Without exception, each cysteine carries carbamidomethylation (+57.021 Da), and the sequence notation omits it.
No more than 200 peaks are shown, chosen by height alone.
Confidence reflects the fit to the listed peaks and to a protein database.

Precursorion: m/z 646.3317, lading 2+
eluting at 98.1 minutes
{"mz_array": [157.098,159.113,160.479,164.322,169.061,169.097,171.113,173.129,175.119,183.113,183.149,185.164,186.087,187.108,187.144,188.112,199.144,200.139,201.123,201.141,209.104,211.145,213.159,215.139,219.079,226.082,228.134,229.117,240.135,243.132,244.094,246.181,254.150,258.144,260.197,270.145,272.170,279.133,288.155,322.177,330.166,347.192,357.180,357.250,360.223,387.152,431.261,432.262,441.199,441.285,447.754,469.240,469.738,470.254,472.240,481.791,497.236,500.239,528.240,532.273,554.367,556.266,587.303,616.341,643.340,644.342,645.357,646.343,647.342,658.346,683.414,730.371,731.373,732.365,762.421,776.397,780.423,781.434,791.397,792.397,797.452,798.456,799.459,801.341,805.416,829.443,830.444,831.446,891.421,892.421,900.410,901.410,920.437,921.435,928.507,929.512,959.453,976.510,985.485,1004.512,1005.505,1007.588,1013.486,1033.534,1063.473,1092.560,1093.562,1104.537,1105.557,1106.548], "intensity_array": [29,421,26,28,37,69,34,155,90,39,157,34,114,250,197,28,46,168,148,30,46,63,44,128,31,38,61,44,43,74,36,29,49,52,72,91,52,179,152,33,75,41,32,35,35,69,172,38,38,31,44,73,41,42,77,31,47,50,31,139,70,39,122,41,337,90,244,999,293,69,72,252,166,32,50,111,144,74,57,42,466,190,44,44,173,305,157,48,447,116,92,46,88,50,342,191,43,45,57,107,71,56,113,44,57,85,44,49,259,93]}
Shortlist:
#1 SVTLDMLGQAEK - 99%
Modified residues: none | Elemental formula: C54H94N14O20S | Monoisotopic mass: 1290.6490 Da | Precursor mass error: -0.1 ppm | Share of listed intensity explained: 20% | Cleavages seen: 6 of 11 | Organism: Aquifex aeolicus | Neutral mass: 1290.649 Da | Termini: one end was not made by the enzyme
Matched peaks: 347.192 (y3 +AEK), 532.273 (y5 +GQ), 776.397 (y7 +ML), 891.421 (y8 +D), 1004.512 (y9 +L), 1105.557 (y10 +T), 187.108 (b2 +SV), 288.155 (b3 +T), 258.144 (y2-H2O), 330.166 (y3-NH3), 169.097 (b2-H2O), 270.145 (b3-H2O), 159.113 (a2), 188.112 (b2 isotope), 892.421 (y8 isotope)

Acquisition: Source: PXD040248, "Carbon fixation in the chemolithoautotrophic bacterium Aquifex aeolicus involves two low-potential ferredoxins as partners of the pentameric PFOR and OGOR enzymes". Sample origin: Aquifex aeolicus. Conditions of this sample: strain: VF5; material: cells; medium: SME mineral medium with thiosulfate under H2/CO2; time: late exponential phase; extract: total protein extract (5% SDS), S-Trap digestion. Enzymatic digestion was performed using trypsin. The measurements used Q Exactive as the mass spectrometer and HCD for fragmentation.